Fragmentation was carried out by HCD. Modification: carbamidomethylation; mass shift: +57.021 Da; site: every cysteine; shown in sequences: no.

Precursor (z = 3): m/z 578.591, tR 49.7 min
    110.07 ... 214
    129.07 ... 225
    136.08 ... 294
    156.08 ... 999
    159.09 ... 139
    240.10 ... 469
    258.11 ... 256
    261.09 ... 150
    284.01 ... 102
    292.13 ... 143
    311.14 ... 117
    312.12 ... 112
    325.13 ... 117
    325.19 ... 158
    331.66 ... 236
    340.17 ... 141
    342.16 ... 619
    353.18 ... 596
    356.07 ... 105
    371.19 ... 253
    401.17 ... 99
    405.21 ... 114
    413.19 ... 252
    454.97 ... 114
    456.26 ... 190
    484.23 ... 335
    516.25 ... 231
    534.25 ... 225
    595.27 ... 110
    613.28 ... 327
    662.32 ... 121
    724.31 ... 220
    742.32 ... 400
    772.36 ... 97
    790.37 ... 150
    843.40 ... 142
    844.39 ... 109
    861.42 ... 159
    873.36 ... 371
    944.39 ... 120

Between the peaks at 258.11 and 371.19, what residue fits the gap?
The step is 113.08; leucine or isoleucine (L/I) has residue mass 113.08 and matches it.

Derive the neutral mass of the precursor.
M = (m/z − 1.00728) × 3 = 1732.751 Da.

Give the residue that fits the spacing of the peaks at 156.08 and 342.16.
The distance between the peaks is 186.08, which fits the residue mass of tryptophan (W), 186.08.

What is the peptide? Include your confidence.
EQLYQQAMEEAAWH [99%]

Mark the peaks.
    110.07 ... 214 Imm-H
    129.07 ... 225 none
    136.08 ... 294 Imm-Y
    156.08 ... 999 y1
    159.09 ... 139 Imm-W
    240.10 ... 469 b2-H2O
    258.11 ... 256 b2
    261.09 ... 150 int. ME
    284.01 ... 102 none
    292.13 ... 143 int. YQ
    311.14 ... 117 none
    312.12 ... 112 none
    325.13 ... 117 none
    325.19 ... 158 none
    331.66 ... 236 none
    340.17 ... 141 none
    342.16 ... 619 y2
    353.18 ... 596 b3-H2O
    356.07 ... 105 none
    371.19 ... 253 b3
    401.17 ... 99 int. EEAA
    405.21 ... 114 int. QLY
    413.19 ... 252 y3
    454.97 ... 114 none
    456.26 ... 190 none
    484.23 ... 335 y4
    516.25 ... 231 b4-H2O
    534.25 ... 225 b4
    595.27 ... 110 y5-H2O
    613.28 ... 327 y5
    662.32 ... 121 b5
    724.31 ... 220 y6-H2O
    742.32 ... 400 y6
    772.36 ... 97 b6-H2O
    790.37 ... 150 b6
    843.40 ... 142 b7-H2O
    844.39 ... 109 b7-NH3
    861.42 ... 159 b7
    873.36 ... 371 y7
    944.39 ... 120 y8

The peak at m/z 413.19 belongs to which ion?
The ion y3 accounts for m/z 413.19: the last 3 residues (AWH), charge 1+.

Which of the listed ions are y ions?
y1, y2, y3, y4, y5, y6, y7 and y8.

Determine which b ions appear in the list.
b2, b3, b4, b5, b6 and b7.

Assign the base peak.
The ion observed at m/z 156.08 is y1. It represents the last residue (H), charge 1+.